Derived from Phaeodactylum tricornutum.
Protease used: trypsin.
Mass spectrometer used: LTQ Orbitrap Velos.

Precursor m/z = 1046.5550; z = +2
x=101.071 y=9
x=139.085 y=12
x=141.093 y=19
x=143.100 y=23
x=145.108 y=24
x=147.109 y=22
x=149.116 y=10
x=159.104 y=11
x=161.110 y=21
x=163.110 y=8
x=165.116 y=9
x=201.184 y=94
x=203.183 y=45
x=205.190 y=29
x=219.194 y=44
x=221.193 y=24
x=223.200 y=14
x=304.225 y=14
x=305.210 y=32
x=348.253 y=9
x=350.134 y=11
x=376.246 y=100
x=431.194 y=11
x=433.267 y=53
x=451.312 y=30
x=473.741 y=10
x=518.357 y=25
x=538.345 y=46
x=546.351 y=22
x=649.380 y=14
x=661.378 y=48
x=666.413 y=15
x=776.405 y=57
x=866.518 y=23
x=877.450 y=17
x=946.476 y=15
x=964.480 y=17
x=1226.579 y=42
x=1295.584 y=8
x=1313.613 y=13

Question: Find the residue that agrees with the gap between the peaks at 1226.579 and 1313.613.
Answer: It works out to 87.034, which fits serine (S) (residue mass 87.032).

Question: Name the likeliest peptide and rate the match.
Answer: [+304.2054]-AGLDDTSFDSLQSK[+304.2054]
Probability correct: 99%

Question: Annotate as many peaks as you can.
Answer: immonium Q = 101.071 | intact tag = 305.210 | a1 = 348.253 | internal-SFD = 350.134 | b1 = 376.246 | b2 = 433.267 | y1 = 451.312 | a3 = 518.357 | y2 = 538.345 | b3 = 546.351 | y3-NH3 = 649.380 | b4 = 661.378 | b5 = 776.405 | y5 = 866.518 | b6 = 877.450 | b7-H2O = 946.476 | b7 = 964.480 | b9 = 1226.579 | b10-H2O = 1295.584 | b10 = 1313.613

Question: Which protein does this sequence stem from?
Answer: Uncharacterized protein (PTTT1_LOCUS9473, A0A8J9SXT2), residues 90 to 103.

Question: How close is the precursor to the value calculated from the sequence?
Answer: Using the theoretical m/z of 1046.5545, one obtains an error of +0.4 ppm.